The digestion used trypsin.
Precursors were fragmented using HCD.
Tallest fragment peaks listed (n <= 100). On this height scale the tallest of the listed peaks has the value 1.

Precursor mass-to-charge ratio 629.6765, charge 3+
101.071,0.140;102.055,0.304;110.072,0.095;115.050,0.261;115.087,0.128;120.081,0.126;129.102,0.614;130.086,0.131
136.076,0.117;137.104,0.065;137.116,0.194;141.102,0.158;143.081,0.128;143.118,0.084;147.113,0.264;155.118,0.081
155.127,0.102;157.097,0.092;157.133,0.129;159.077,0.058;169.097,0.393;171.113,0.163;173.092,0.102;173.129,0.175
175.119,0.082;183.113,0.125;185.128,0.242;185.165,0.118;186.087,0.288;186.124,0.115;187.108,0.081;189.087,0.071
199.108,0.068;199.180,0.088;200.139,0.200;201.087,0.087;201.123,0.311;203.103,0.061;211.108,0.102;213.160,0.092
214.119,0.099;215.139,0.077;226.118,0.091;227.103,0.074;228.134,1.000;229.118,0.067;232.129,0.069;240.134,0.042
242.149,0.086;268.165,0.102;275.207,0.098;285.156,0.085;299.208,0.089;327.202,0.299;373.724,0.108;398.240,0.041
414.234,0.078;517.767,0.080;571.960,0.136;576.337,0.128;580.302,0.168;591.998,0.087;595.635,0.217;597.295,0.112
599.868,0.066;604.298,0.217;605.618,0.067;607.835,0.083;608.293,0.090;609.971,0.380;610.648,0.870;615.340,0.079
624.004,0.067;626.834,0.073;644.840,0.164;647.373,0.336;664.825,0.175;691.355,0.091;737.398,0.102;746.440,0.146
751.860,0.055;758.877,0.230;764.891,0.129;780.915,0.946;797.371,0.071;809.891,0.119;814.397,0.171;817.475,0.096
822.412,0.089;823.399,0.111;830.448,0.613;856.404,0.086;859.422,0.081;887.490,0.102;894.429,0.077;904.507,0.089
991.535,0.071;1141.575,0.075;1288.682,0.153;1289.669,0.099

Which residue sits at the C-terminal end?
Lysine, i.e. K.

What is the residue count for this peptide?
A total of 19 residues.

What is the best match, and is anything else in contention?
[Carbamyl]-ALVSGKPAESSAVAATEKK
Chance of being right: 99%
Other possibilities: nothing close

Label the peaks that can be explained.
102.055 (E immonium) | 115.050 (b1+) | 129.102 (y1-H2O+) | 130.086 (y1-NH3+) | 147.113 (y1+) | 200.139 (a2+) | 228.134 (b2+) | 242.149 (internal-AVA) | 275.207 (y2+) | 299.208 (a3+) | 327.202 (b3+) | 373.724 (y7++) | 414.234 (b4+) | 576.337 (y5+) | 624.004 (parent-NH3+++) | 644.840 (y13++) | 647.373 (y6+) | 737.398 (y15++) | 746.440 (y7+) | 780.915 (y16++) | 817.475 (y8+) | 830.448 (y17++) | 887.490 (y9-NH3+) | 904.507 (y9+) | 991.535 (y10+) | 1141.575 (b12+) | 1288.682 (y13+)

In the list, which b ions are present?
b1, b2, b3, b4 and b12.

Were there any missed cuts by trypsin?
Number missed: 1, directly after K18.

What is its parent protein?
NADH dehydrogenase [ubiquinone] 1 alpha subcomplex subunit 7 (NDUFA7, O95182), residues 75 to 93.

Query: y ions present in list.
y1, y2, y5, y6, y7, y8, y9, y10, y13, y15, y16 and y17.